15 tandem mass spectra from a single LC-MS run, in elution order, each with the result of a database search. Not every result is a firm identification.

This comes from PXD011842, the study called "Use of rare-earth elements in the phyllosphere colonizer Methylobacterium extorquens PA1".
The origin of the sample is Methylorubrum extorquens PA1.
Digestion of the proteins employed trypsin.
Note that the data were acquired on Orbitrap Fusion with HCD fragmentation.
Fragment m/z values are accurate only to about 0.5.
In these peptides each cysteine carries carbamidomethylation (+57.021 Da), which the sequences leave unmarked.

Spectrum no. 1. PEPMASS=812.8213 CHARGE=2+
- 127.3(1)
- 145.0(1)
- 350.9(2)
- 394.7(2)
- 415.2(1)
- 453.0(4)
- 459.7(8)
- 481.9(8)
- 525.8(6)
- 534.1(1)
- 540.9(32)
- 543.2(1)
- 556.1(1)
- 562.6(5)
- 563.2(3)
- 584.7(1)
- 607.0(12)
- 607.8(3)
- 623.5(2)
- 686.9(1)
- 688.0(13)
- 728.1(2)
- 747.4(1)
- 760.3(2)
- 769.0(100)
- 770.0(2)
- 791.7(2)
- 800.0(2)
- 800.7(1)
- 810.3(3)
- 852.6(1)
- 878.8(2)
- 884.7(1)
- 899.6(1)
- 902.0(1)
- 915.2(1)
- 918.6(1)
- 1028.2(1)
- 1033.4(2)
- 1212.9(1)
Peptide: not identified

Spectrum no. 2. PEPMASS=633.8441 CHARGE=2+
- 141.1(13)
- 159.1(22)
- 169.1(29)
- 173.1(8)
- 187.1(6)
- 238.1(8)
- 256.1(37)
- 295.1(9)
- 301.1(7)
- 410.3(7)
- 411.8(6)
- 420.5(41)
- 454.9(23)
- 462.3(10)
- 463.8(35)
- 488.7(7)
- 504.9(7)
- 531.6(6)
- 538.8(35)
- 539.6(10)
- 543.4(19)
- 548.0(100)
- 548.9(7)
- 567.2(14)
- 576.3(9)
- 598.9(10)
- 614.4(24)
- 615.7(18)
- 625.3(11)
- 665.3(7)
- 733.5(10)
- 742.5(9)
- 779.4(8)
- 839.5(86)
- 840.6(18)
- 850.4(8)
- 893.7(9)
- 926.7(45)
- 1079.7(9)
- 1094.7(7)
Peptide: no reliable match

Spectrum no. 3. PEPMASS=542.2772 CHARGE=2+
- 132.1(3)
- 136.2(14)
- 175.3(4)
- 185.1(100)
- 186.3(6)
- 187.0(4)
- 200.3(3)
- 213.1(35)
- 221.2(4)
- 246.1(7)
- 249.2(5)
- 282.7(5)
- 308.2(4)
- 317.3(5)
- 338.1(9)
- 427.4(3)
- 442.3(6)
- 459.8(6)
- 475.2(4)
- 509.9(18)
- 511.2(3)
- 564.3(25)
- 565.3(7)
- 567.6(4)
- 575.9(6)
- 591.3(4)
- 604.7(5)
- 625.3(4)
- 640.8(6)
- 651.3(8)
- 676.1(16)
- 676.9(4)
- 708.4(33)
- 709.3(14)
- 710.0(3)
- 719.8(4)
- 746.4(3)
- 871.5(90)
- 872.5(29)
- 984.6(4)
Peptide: VIYGSPEYR
Probability: 75%
Other possibilities: IVYGSPEYR, 20%
Different peptides fit this precursor.
Explained peaks (first sequence): 185.1 -> a2; 871.5 -> y7; 213.1 -> b2; 708.4 -> y6; 872.5 -> y7 13C; 564.3 -> y4; 136.2 -> immonium Y; 709.3 -> y6 13C; 338.1 -> y2; 651.3 -> y5; 565.3 -> y4 13C; 282.7 -> y4++; 984.6 -> y8; 746.4 -> b7

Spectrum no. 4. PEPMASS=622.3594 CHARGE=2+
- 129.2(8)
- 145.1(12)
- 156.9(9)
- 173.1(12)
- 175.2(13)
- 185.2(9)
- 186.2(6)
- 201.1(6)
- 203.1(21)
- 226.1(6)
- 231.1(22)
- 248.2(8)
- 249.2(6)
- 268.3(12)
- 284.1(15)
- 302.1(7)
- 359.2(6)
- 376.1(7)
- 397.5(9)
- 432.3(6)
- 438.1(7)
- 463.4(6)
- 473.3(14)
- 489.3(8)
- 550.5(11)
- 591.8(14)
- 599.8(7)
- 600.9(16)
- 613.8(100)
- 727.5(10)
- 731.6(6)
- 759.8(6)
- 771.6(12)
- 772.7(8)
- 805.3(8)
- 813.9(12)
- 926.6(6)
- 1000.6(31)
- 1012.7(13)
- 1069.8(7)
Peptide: unidentified

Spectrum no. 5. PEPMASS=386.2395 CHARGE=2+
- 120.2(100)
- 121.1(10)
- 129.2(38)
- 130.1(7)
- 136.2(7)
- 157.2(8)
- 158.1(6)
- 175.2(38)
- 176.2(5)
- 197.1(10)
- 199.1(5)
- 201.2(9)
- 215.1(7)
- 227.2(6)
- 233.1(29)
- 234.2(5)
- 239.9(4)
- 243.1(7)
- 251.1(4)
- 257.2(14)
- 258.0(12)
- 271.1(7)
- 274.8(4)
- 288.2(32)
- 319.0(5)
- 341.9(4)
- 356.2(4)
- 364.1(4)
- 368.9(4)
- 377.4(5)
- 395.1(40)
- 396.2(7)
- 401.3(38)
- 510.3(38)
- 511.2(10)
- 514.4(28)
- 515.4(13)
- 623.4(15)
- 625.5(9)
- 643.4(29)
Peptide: GAELIIR
Probability: 90%
Other possibilities: nothing close
Explained peaks: 401.3 -> y3; 129.2 -> b2; 175.2 -> y1; 288.2 -> y2; 643.4 -> y5; 514.4 -> y4; 157.2 -> y1-H2O; 377.4 -> prec-H2O++

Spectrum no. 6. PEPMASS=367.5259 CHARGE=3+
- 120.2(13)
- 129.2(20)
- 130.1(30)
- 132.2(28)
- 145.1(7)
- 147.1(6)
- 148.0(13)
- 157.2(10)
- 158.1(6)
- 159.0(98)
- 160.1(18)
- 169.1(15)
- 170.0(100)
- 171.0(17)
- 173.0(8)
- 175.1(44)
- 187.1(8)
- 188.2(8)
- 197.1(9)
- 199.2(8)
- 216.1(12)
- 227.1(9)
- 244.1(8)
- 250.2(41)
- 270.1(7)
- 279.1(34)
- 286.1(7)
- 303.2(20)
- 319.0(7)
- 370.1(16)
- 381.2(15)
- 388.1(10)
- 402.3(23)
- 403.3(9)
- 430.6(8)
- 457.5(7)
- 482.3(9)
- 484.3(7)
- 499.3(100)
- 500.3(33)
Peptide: WGDGWPVKR
Probability: 95%
Other possibilities: nothing close
Explained peaks: 499.3 -> y4; 159.0 -> immonium W; 175.1 -> y1; 250.2 -> y4++; 500.3 -> y4 13C; 402.3 -> y3; 303.2 -> y2; 216.1 -> a2; 157.2 -> y1-H2O; 403.3 -> y3 13C; 244.1 -> b2; 286.1 -> y2-NH3

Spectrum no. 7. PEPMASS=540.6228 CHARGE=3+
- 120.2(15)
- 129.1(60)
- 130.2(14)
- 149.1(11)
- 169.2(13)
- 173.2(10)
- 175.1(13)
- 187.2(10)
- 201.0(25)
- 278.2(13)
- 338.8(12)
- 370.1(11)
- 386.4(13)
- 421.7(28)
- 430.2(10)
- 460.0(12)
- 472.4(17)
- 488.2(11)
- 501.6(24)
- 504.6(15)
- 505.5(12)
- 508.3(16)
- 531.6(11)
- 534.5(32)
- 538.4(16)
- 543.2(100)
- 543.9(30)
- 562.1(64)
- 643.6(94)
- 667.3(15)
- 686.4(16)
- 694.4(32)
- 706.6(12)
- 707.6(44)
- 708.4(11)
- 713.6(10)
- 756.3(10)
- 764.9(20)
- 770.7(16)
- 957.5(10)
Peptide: no reliable match

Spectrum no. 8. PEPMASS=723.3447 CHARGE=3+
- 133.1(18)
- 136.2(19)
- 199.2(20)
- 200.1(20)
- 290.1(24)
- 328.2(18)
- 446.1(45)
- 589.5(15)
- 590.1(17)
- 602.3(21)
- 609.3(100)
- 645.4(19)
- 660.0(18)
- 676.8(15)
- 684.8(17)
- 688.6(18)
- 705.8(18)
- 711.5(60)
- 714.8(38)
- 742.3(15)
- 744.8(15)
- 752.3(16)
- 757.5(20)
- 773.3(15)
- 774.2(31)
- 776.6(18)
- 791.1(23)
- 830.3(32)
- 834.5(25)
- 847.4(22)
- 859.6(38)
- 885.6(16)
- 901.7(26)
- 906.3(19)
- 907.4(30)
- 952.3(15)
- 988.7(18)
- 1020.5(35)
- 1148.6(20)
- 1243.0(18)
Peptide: VIRDYEMICESYYSAIR
Probability: 90%
Other possibilities: nothing close
Explained peaks: 609.3 -> y5; 446.1 -> y4; 859.6 -> y7; 1020.5 -> b8; 907.4 -> b7; 1148.6 -> y9; 136.2 -> immonium Y; 988.7 -> b16-H2O++

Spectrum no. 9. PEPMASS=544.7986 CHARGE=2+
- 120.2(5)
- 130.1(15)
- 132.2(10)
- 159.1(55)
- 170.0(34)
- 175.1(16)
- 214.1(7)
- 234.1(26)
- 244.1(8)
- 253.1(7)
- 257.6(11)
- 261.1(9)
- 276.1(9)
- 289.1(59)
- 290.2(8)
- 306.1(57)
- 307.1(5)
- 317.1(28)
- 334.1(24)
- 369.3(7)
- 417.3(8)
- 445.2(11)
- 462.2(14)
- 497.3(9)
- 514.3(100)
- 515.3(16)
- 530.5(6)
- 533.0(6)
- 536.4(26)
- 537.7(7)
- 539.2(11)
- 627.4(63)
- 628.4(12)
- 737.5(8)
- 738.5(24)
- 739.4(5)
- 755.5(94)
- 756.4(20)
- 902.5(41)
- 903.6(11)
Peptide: WFQLPLER
Probability: 98%
Other possibilities: nothing close
Explained peaks: 514.3 -> y4; 755.5 -> y6; 627.4 -> y5; 306.1 -> a2; 902.5 -> y7; 317.1 -> b2-NH3; 738.5 -> y6-NH3; 334.1 -> b2; 756.4 -> y6 13C; 515.3 -> y4 13C; 175.1 -> y1; 462.2 -> b3; 628.4 -> y5 13C; 257.6 -> y4++; 903.6 -> y7 13C; 445.2 -> b3-NH3; 497.3 -> y4-NH3; 737.5 -> y6-H2O; 417.3 -> y3; 369.3 -> y6-H2O++; 120.2 -> immonium F; 739.4 -> y6-NH3 13C

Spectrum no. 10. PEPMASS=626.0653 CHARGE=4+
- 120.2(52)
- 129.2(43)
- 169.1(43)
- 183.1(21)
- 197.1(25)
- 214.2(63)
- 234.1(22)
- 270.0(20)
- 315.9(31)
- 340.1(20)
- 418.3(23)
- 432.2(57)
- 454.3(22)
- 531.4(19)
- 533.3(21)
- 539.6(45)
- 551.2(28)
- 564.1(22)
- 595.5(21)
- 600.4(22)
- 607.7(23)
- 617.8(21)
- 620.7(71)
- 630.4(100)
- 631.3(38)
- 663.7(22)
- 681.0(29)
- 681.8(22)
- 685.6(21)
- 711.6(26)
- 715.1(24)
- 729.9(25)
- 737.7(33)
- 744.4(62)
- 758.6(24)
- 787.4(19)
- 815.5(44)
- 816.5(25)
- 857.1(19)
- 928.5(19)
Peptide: no peptide assigned

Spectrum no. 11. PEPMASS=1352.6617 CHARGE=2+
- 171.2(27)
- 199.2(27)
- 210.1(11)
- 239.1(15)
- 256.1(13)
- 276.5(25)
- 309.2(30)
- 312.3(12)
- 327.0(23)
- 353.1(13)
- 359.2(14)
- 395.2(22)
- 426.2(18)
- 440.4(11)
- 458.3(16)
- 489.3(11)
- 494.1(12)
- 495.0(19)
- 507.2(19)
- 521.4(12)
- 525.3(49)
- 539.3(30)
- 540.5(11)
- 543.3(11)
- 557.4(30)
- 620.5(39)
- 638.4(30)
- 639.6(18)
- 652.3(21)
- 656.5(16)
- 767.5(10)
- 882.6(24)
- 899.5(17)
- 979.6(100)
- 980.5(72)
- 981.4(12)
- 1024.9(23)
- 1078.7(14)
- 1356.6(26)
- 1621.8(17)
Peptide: no reliable match

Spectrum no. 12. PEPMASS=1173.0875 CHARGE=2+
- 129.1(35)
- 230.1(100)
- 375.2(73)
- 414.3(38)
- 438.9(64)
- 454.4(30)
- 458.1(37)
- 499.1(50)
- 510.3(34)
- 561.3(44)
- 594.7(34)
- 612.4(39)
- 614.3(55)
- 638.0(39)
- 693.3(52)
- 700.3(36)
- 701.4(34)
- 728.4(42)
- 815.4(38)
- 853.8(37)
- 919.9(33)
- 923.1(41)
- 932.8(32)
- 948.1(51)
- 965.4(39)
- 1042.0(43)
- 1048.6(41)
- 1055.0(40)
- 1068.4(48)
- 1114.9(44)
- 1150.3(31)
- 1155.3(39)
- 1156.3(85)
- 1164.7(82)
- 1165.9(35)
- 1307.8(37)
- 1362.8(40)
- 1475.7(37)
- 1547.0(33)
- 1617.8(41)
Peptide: unknown

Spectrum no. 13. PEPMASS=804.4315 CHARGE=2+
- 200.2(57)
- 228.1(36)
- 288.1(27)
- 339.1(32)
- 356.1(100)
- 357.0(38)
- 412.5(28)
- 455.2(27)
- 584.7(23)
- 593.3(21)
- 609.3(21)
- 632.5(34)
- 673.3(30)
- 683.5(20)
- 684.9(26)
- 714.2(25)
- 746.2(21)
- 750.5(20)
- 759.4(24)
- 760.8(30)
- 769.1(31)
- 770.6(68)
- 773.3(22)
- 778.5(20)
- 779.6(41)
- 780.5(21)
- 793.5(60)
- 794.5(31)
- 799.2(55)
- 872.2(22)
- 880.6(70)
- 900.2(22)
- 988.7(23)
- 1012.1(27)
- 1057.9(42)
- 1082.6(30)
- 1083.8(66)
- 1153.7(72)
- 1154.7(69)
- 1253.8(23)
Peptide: no confident match

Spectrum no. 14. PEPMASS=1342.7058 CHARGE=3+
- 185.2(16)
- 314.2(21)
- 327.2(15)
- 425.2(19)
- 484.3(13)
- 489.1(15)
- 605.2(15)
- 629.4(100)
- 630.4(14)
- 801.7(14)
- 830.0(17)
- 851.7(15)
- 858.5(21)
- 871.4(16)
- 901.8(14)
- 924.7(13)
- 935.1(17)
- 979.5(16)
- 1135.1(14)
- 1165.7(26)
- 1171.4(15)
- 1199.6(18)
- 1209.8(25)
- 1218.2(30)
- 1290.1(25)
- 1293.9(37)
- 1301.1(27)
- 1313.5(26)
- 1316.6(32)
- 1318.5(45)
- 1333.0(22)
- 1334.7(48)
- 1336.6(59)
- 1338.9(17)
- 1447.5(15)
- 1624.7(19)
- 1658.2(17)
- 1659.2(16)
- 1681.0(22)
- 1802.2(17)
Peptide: LAELGTQFSQNVLADERDFVLPLNGEADLAGLPPFLR
Probability: 60%
Other possibilities: nothing close
Explained peaks: 629.4 -> y5; 1336.6 -> b24++; 1313.5 -> y24++; 314.2 -> b3; 185.2 -> b2; 1171.4 -> b11-H2O; 630.4 -> y5 13C; 484.3 -> b5

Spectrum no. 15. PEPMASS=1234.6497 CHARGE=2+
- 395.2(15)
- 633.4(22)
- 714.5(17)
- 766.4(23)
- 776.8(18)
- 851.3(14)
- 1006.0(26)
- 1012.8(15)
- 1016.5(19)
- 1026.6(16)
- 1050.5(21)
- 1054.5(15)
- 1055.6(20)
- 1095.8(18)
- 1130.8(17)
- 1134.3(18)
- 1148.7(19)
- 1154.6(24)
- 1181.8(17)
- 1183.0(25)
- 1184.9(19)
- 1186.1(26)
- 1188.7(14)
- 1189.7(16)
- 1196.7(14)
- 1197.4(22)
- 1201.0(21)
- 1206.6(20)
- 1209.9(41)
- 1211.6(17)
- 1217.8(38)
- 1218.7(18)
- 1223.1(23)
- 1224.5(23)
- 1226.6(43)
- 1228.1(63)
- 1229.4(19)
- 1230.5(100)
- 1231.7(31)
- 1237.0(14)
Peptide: not identified